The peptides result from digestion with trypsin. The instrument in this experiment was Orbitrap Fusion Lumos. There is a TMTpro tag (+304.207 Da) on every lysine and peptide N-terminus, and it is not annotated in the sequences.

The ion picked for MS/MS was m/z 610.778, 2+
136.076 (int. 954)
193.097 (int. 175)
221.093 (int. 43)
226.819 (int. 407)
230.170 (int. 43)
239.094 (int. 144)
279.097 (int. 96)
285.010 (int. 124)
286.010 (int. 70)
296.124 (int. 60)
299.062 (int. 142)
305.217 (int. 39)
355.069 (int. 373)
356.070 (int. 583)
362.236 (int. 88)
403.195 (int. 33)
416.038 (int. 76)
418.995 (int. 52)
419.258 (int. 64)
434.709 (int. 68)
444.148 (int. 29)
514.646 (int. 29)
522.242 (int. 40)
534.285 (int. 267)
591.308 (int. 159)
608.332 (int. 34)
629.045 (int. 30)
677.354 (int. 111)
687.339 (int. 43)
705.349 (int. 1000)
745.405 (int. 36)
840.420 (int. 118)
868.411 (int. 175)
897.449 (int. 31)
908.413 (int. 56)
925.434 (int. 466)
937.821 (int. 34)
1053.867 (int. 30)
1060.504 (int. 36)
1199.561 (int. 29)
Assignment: GGDGNYGYN
Confidence: 0.99
Alternative assignments: none
Chemical formula: C46[13C]7H74N12[15N]2O19; Theoretical neutral mass: 1219.5430 Da; Share of listed intensity explained: 61%; Bond coverage: 7 of 8; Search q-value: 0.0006; Observed mass: 1219.541 Da
Peak annotations:
136.076 (int. 954) = immonium Y
193.097 (int. 175) = internal YG-CO
221.093 (int. 43) = internal YG
226.819 (int. 407) = ?
230.170 (int. 43) = ?
239.094 (int. 144) = ?
279.097 (int. 96) = y2-NH3
285.010 (int. 124) = ?
286.010 (int. 70) = ?
296.124 (int. 60) = y2
299.062 (int. 142) = ?
305.217 (int. 39) = tag ion
355.069 (int. 373) = ?
356.070 (int. 583) = ?
362.236 (int. 88) = b1
403.195 (int. 33) = ?
416.038 (int. 76) = ?
418.995 (int. 52) = ?
419.258 (int. 64) = b2
434.709 (int. 68) = ?
444.148 (int. 29) = ?
514.646 (int. 29) = ?
522.242 (int. 40) = ?
534.285 (int. 267) = b3
591.308 (int. 159) = b4
608.332 (int. 34) = ?
629.045 (int. 30) = ?
677.354 (int. 111) = a5
687.339 (int. 43) = b5-H2O
705.349 (int. 1000) = b5
745.405 (int. 36) = ?
840.420 (int. 118) = a6
868.411 (int. 175) = b6
897.449 (int. 31) = ?
908.413 (int. 56) = b7-NH3
925.434 (int. 466) = b7
937.821 (int. 34) = ?
1053.867 (int. 30) = ?
1060.504 (int. 36) = ?
1199.561 (int. 29) = ?